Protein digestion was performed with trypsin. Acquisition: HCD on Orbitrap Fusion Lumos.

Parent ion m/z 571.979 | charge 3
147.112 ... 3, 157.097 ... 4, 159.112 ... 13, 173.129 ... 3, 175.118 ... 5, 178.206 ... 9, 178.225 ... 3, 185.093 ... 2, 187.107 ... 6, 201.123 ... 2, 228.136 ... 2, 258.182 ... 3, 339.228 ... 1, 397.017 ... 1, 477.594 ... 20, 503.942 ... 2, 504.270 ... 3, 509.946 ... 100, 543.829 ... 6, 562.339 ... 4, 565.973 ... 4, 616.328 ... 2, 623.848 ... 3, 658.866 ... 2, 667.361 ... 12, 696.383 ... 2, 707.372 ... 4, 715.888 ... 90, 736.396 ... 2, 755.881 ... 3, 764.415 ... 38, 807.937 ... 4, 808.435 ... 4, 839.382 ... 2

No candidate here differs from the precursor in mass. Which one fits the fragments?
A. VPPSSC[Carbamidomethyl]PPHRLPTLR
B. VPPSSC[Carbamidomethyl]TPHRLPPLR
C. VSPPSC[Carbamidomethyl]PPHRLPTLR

VSPPSC[Carbamidomethyl]PPHRLPTLR, option C. Compare the matched b and y ions: 5 for A, 5 for B and 8 for C.

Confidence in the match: high, 99%
Annotation:
- y1 +R, 175.118
- y9^2, 543.829
- y10^2 +C[Carbamidomethyl], 623.848
- y11^2 +S, 667.361
- y12^2 +P, 715.888
- y12^3, 477.594
- y13^2 +P, 764.415
- y13^3, 509.946
- y14^2 +S, 807.937
- b2 +VS, 187.107
- y12-17^2, 707.372
- a2, 159.112
- parent-18^3, 565.973
- internal SP-28, 157.097
- internal SP, 185.093
- y14^2+i, 808.435